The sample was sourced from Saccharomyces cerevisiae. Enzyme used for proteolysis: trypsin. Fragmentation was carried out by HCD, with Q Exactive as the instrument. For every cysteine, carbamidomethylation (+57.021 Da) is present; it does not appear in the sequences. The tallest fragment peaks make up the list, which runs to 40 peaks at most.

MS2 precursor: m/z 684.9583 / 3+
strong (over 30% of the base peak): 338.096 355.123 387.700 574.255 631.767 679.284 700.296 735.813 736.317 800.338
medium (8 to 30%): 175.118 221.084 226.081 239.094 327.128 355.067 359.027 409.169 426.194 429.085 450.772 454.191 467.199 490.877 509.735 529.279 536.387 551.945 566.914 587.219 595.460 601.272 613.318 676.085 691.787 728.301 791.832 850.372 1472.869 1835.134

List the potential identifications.
1. (pyro)-QNEVEAHDEEDNNSQRR | secure, 99%

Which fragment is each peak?
y1+ (175.118), b2+ (226.081), a3+ (327.128), b3-NH3+ (338.096), b3+ (355.123), y6++ (387.700), a4+ (426.194), b4+ (454.191), y8++ (509.735), y4-NH3+ (529.279), y14+++ (566.914), y9++ (574.255), y10++ (631.767), p-NH3+++ (679.284), y11-NH3++ (691.787), y11++ (700.296), y12++ (735.813), y12++ isotope (736.317), y13++ (800.338)